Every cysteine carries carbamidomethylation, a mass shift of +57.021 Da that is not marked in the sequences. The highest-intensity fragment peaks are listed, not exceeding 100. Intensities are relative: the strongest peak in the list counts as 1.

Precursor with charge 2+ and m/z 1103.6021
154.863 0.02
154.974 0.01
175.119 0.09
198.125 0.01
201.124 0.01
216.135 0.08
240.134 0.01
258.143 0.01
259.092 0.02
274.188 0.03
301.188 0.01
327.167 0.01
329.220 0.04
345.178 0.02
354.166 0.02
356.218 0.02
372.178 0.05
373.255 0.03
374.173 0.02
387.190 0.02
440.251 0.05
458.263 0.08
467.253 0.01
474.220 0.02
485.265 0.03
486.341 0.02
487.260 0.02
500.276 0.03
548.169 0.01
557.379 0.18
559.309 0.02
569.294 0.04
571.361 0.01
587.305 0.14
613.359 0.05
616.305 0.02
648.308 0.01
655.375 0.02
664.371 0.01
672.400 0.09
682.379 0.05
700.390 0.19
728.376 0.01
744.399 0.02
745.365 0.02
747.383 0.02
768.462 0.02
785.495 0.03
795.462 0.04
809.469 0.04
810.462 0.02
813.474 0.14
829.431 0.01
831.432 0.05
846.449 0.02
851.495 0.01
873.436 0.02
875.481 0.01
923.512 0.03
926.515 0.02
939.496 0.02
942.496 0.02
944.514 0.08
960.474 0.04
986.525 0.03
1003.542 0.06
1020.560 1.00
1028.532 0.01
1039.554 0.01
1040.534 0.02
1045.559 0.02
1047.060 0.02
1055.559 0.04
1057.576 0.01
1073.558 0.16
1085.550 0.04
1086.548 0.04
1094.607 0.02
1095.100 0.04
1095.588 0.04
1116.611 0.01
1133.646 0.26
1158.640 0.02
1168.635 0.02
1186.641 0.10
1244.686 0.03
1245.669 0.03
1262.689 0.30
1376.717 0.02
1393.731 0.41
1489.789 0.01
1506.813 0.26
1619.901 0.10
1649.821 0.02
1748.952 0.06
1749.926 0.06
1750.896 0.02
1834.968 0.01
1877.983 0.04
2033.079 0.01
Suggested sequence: ISKEELLMEIPNHDALVVR
Est. probability: 0.99
Calculated mass: 2205.1827 Da
Explained intensity: 83%
Bond coverage: 18 of 18
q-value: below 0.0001
Fragment matches: 175.12 = y1 | 198.13 = SK-H2O internal | 201.12 = b2 | 216.14 = SK internal | 259.09 = EE internal | 274.19 = y2 | 327.17 = SKE-H2O internal | 329.22 = b3 | 345.18 = SKE internal | 354.17 = EEL-H2O internal | 356.22 = ELL internal | 372.18 = EEL internal | 373.26 = y3 | 374.17 = LME internal | 387.19 = KEE internal | 440.25 = b4-H2O | 458.26 = b4 | 474.22 = SKEE internal | 485.27 = EELL internal | 486.34 = y4 | 487.26 = ELLM internal | 500.28 = KEEL internal | 557.38 = y5 | 559.31 = a5 | 569.29 = b5-H2O | 587.31 = b5 | 648.31 = PNHDAL internal | 655.38 = y6-NH3 | 672.40 = y6 | 682.38 = b6-H2O | 700.39 = b6 | 795.46 = b7-H2O | 809.47 = y7 | 813.47 = b7 | 923.51 = y8 | 939.50 = y16^2 | 944.51 = b8 | 1003.54 = y17^2 | 1020.56 = y9 | 1045.56 = a9 | 1047.06 = y18^2 | 1073.56 = b9 | 1116.61 = y10-NH3 | 1133.65 = y10 | 1158.64 = a10 | 1168.64 = b10-H2O | 1186.64 = b10 | 1244.69 = y11-H2O | 1245.67 = y11-NH3 | 1262.69 = y11 | 1393.73 = y12 | 1489.79 = y13-NH3 | 1506.81 = y13 | 1619.90 = y14 | 1649.82 = b14 | 1748.95 = y15 | 1877.98 = y16

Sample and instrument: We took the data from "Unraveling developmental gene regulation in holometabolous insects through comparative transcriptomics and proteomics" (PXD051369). The specimen is from Bombyx mori. Experimental condition: material: whole animal; time: pupa, day 3 post-pupation; stage: pupa. Protease: trypsin. Recorded with HCD fragmentation (instrument: Orbitrap Exploris 480).